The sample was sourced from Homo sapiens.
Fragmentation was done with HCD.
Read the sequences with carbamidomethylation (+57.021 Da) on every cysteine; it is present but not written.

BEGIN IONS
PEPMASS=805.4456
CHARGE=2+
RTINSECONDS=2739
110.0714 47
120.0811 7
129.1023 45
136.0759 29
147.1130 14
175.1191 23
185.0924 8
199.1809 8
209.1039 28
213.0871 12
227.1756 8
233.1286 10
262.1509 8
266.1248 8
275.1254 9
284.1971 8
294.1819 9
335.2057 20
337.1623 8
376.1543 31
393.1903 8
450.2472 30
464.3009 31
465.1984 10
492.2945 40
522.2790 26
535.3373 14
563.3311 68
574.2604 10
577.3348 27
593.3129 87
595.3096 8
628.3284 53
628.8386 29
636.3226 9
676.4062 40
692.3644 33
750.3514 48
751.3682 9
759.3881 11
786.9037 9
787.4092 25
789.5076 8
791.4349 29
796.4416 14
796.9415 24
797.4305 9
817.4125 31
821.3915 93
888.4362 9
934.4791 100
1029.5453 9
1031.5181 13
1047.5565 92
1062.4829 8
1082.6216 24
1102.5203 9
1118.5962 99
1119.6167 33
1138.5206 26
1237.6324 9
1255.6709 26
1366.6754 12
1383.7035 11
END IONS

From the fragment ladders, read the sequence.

With a charge of 2+, the precursor at m/z 805.4456 amounts to 1608.877 Da as a neutral molecule.

y ladder, read from the C-terminal end, beginning with water plus a proton (19.018):
y1 175.1191: +156.1013 = R
y2 262.1509: +87.0318 = S
y3 393.1903: +131.0394 = M
y? 636.3226: +243.1323 = a gap, perhaps D + K, or R + S
y? 750.3514: +114.0288 = N
y? 821.3915: +71.0401 = A
y? 934.4791: +113.0876 = L/I
y? 1047.5565: +113.0774 = L/I
y? 1118.5962: +71.0397 = A
y? 1255.6709: +137.0747 = H
Interval from the last y ion to the full peptide (MH+): 354.21 = a gap that this step does not resolve

Take a proton (1.007) as the start and read the b series from the N-terminus:
b2 227.1756: +226.1683 = a gap consistent with L/I + L/I
b3 284.1971: +57.0215 = G
b5 492.2945: +208.0974 = a gap, perhaps A + H
b6 563.3311: +71.0366 = A
b7 676.4062: +113.0751 = L/I
b8 789.5076: +113.1014 = L/I

The complement of y 1255.6709 lies 71.02 from b 284.1971: A

Partial sequence: {226.1683}GAHALLAN{243.1323}MSR. Leu and Ile weigh the same, so both are written L.

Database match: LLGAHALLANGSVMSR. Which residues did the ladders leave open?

LL accounts for the 226.1683 gap (calc. 226.168).
GSV accounts for the 243.1323 gap (calc. 243.122).
Its calculated mass is 1608.877 Da, and the precursor gives 1608.877.

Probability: 0.99
Annotated peaks:
| m/z | ion |
|---|---|
| 110.0714 | imm H |
| 175.1191 | y1 |
| 199.1809 | a2 |
| 209.1039 | AH internal |
| 227.1756 | b2 |
| 262.1509 | y2 |
| 266.1248 | GAH internal |
| 284.1971 | b3 |
| 337.1623 | GAHA internal |
| 393.1903 | y3 |
| 464.3009 | a5 |
| 492.2945 | b5 |
| 535.3373 | a6 |
| 563.3311 | b6 |
| 628.3284 | y12(2+) |
| 636.3226 | y6 |
| 676.4062 | b7 |
| 692.3644 | y14(2+) |
| 750.3514 | y7 |
| 789.5076 | b8 |
| 796.4416 | prec-18(2+) |
| 796.9415 | prec-17(2+) |
| 821.3915 | y8 |
| 934.4791 | y9 |
| 1029.5453 | y10-18 |
| 1047.5565 | y10 |
| 1118.5962 | y11 |
| 1237.6324 | y12-18 |
| 1255.6709 | y12 |
| 1366.6754 | y14-17 |
| 1383.7035 | y14 |